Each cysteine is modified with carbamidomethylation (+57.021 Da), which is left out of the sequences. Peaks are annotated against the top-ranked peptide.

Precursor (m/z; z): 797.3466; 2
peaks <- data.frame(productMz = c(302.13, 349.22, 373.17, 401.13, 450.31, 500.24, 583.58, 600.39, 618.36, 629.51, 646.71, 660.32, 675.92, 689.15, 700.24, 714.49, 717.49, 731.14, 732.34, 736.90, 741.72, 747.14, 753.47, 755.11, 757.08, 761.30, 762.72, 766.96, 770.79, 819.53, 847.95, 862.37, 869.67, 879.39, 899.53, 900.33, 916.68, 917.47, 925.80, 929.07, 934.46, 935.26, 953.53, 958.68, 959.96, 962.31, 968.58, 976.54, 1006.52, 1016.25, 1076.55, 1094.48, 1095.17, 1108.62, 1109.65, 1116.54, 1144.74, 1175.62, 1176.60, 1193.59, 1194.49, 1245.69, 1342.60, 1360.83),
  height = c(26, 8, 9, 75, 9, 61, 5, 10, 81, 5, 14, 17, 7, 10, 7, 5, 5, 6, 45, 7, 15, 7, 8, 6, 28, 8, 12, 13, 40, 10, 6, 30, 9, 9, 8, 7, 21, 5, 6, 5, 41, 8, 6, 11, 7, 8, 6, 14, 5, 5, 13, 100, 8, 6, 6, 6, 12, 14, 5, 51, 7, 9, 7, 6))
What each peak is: 302.13 b2 | 349.22 y3 | 373.17 a3 | 401.13 b3 | 450.31 y4 | 500.24 b4 | 600.39 y6-H2O | 618.36 y6 | 660.32 b5 | 714.49 y7-H2O | 732.34 y7 | 819.53 y8 | 862.37 b7 | 934.46 y9 | 935.26 y9+i | 976.54 b8 | 1076.55 y10-H2O | 1094.48 y10 | 1116.54 a10 | 1175.62 y11-H2O | 1193.59 y11 | 1194.49 y11+i | 1245.69 b11 | 1342.60 b12-H2O
Proposed peptide: (fo)-CLVVCDSNPATDSK
How sure: 90%
Other contenders: nothing close
Modified residues: formylation on the N-terminus; Elemental formula: C63H104N18O26S2; Calculated monoisotopic mass: 1592.6811 Da; Explained intensity: 64%; Bond coverage: 9 of 13; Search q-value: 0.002; Precursor neutral mass: 1592.679 Da; Order not fixed by the main ion series: C1-L2, P9-A10, D12-K14

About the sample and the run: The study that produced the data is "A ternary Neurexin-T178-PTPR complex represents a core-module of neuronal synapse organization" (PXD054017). Species in the dataset: Mus musculus and Rattus norvegicus. Digestion: trypsin. The method of fragmentation was CID. Fragments were measured at unit resolution, so match them within 0.5 m/z.